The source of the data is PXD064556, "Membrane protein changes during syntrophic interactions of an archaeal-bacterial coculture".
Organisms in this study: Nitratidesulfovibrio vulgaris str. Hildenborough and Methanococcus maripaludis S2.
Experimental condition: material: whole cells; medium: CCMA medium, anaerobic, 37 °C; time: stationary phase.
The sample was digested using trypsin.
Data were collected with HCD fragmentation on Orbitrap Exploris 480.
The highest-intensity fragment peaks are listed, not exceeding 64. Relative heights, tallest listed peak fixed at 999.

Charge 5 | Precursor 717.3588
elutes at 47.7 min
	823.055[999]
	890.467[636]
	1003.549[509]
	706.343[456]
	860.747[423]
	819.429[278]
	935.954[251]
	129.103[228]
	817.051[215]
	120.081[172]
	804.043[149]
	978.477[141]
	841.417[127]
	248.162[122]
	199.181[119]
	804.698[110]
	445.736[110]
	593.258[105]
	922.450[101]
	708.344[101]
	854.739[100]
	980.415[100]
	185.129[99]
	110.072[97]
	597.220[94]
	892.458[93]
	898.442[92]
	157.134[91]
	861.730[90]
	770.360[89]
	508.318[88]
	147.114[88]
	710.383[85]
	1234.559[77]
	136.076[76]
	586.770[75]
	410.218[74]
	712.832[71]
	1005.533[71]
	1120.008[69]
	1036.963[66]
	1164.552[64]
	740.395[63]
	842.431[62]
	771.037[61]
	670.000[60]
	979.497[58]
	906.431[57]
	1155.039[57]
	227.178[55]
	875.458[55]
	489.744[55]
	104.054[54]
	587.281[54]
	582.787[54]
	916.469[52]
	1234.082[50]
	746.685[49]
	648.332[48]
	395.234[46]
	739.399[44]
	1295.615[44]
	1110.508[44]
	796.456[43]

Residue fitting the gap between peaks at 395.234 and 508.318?
A difference of 113.084 is observed; it matches leucine or isoleucine (L/I), residue mass 113.084.

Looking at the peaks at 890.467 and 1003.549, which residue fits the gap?
The residue mass of leucine or isoleucine (L/I) is 113.084, which matches the gap of 113.082.

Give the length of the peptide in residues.
It has 31 residues.

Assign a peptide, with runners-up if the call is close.
KYGDEILALLGTADDHPVLHEMWHMSDLFTK - confident

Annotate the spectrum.
| m/z | ion |
|---|---|
| 104.05 | Imm-M |
| 110.07 | Imm-H |
| 120.08 | Imm-F |
| 129.10 | y1-18 |
| 136.08 | Imm-Y |
| 147.11 | y1 |
| 157.13 | internal LA-28 |
| 185.13 | internal LA |
| 199.18 | internal IL-28 |
| 227.18 | internal IL |
| 248.16 | y2 |
| 395.23 | y3 |
| 410.22 | b7^2+ |
| 445.74 | b8^2+ |
| 489.74 | y8^2+ |
| 508.32 | y4 |
| 582.79 | y9^2+ |
| 593.26 | b5 |
| 670.00 | y16^3+ |
| 706.34 | b6 |
| 708.34 | y17^3+ |
| 710.38 | y6 |
| 712.83 | y11^2+ |
| 746.69 | y18^3+ |
| 770.36 | y19^3+ |
| 804.04 | y20^3+ |
| 819.43 | b7 |
| 823.06 | y21^3+ |
| 841.42 | y7 |
| 860.75 | y22^3+ |
| 890.47 | b8 |
| 898.44 | y23^3+ |
| 935.95 | y15^2+ |
| 978.48 | y8 |
| 1003.55 | b9 |
| 1110.51 | y18-18^2+ |
| 1155.04 | y19^2+ |
| 1164.55 | y9 |
| 1234.08 | y21^2+ |
| 1295.62 | y10 |

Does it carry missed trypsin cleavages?
1, after K1.

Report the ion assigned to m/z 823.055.
What appears at m/z 823.055 is y21^3+, namely the last 21 residues (GTADDHPVLHEMWHMSDLFTK), charge 3+.

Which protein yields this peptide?
Pyruvate:ferredoxin oxidoreductase (poR, Q726T1, Nitratidesulfovibrio vulgaris), residues 925 to 955.

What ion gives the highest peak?
Assignment for m/z 823.055: y21^3+, i.e. the last 21 residues (GTADDHPVLHEMWHMSDLFTK), charge 3+.